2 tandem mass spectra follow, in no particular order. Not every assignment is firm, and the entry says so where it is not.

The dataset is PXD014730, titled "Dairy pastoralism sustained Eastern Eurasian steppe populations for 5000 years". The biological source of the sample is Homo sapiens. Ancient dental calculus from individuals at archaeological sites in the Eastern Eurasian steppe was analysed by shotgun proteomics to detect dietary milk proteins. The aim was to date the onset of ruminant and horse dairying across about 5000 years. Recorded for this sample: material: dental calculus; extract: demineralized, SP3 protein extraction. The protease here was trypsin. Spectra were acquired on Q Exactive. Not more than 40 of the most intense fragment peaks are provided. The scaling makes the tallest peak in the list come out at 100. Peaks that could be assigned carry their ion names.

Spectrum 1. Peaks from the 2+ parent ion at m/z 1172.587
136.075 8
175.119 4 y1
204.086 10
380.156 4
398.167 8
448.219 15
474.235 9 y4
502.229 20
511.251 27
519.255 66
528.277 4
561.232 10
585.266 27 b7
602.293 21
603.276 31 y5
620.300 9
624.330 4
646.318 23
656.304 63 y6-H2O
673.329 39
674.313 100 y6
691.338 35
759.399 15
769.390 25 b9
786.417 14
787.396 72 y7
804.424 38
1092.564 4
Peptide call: GEGGNGLLAAM[Oxidation]EEAIKIAEDPSR
Probability: 90%
Theoretical neutral mass: 2343.1376 Da
Bond coverage: 7 of 22
Species: Homo sapiens
Measured neutral mass: 2343.159 Da

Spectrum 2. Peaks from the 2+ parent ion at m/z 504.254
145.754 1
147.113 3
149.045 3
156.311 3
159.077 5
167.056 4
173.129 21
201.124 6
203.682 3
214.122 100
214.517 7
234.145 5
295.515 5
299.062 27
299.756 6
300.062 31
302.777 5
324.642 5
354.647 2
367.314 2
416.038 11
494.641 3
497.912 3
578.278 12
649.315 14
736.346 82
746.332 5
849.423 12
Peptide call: no confident match
Measured neutral mass: 1006.493 Da